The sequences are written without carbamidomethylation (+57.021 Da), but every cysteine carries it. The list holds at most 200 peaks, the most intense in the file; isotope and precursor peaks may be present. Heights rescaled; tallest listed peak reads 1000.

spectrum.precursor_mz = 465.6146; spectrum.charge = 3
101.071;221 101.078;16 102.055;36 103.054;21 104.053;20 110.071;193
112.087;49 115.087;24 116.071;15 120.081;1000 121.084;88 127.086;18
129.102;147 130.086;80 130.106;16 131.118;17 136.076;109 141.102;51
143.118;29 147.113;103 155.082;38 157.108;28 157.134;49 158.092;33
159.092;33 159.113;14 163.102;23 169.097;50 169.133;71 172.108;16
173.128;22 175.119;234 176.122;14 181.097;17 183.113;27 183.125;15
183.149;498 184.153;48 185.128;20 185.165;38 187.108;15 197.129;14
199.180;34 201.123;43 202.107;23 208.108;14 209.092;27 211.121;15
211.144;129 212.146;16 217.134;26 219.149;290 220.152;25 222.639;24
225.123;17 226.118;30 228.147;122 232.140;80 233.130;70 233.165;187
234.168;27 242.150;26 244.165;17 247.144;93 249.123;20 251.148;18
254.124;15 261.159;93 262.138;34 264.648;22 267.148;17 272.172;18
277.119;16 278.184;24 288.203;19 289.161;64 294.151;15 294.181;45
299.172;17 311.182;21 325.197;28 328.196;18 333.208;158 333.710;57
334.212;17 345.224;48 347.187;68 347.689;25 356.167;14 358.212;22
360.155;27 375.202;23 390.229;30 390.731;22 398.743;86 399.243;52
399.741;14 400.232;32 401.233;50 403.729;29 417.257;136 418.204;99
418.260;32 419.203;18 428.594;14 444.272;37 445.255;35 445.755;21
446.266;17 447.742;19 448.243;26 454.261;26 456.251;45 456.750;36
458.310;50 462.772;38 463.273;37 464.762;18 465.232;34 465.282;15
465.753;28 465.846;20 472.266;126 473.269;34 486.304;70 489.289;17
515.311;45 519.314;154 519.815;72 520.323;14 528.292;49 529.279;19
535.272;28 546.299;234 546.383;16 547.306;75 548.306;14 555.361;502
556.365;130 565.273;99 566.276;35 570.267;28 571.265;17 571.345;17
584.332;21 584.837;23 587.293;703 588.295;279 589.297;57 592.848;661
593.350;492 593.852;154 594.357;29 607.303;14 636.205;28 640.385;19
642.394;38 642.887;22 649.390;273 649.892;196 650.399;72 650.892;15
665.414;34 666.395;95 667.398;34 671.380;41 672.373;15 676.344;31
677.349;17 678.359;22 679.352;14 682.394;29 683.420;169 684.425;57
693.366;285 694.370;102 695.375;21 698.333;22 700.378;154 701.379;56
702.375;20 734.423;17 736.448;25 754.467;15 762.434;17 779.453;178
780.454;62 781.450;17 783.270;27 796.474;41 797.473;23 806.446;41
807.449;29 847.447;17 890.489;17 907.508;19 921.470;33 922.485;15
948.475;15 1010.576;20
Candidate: PIFLQPGRPLTR
Assignment confidence: 99%
Mods: none | Formula: C65H107N19O15 | Precursor mass error: +1.8 ppm | Intensity explained: 39% | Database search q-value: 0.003 | From protein: Protein RRP5 homolog (PDCD11, Q14690) | Taxon: Homo sapiens | Residues the ladder does not order: P6-R8, P9-T11
Peaks accounted for:
- y(1), 175.119
- y(4), 486.304
- y(7), 796.474
- y(7)++, 398.743
- y(8)++, 462.772
- y(9)++, 519.314
- y(10)++, 592.848
- y(11)++, 649.390
- b(2), 211.144
- b(3), 358.212
- y(1)-H2O, 157.108
- y(1)-NH3, 158.092
- y(6)-NH3, 682.394
- y(7)-NH3, 779.453
- y(7)-NH3++, 390.229
- y(8)-NH3, 907.508
- y(8)-NH3++, 454.261
- y(10)-NH3++, 584.332
- y(11)-H2O++, 640.385
- b(8)-H2O++, 446.266
- a(2), 183.149
- int. PGR, 311.182
- immonium Q, 101.071
- immonium R-NH3, 112.087
- immonium F, 120.081
- immonium F 13C, 121.084
- y(1) 13C, 176.122
- a(2) 13C, 184.153
- b(2) 13C, 212.146
- y(7)-NH3++ 13C, 390.731
- y(7)++ 13C, 399.243
- y(7)++ 13C2, 399.741
- y(8)++ 13C, 463.273
- y(9)++ 13C, 519.815
- y(10)-NH3++ 13C, 584.837
- y(10)++ 13C, 593.350
- y(10)++ 13C2, 593.852
- y(10)++ 13C3, 594.357
- y(11)++ 13C, 649.892
- y(11)++ 13C2, 650.399
- y(7)-NH3 13C, 780.454
- y(7)-NH3 13C2, 781.450
- y(7) 13C, 797.473

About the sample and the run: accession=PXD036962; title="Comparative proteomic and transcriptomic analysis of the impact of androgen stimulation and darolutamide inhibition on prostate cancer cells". Sample: Homo sapiens. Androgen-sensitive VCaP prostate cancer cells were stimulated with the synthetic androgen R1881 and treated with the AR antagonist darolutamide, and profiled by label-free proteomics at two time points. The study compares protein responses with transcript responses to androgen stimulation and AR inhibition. The sample: strain: VCaP; material: prostate cancer cell line. Digestion was done with trypsin. Instrument: Q Exactive Plus; fragmentation: HCD.